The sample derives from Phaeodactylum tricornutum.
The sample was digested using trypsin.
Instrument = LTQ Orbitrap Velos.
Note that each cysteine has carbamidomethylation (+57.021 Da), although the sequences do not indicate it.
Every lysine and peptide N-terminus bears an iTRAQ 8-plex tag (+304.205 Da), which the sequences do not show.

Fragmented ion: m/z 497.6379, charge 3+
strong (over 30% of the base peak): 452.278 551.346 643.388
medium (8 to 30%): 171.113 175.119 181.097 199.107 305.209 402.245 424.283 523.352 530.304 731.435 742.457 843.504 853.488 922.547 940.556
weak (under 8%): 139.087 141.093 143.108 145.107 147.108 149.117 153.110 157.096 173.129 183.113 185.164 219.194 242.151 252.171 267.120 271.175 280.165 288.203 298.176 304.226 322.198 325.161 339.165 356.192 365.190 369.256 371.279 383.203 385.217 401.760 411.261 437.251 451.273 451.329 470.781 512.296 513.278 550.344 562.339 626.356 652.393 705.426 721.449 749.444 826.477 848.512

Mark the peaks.
175.119: y(1) +R
288.203: y(2) +L
402.245: y(3) +N
530.304: y(4) +Q
643.388: y(5) +L
322.198: y(5)²⁺
742.457: y(6) +V
843.504: y(7) +T
940.556: y(8) +P
470.781: y(8)²⁺
452.278: b(1) +F
551.346: b(2) +V
749.444: b(4) +PT
848.512: b(5) +V
271.175: y(2)-NH3
385.217: y(3)-NH3
512.296: y(4)-H2O
513.278: y(4)-NH3
626.356: y(5)-NH3
826.477: y(7)-NH3
922.547: y(8)-H2O
731.435: b(4)-H2O
424.283: a(1)
523.352: a(2)
721.449: a(4)
171.113: int PT-CO
181.097: int PT-H2O
199.107: int PT
242.151: int LQ
280.165: int VPT-H2O
298.176: int VPT
356.192: int LQN
411.261: int PTVL

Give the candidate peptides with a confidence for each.
FVPTVLQNLR 0.99

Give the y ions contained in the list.
y1, y2, y3, y4, y5, y6, y7 and y8.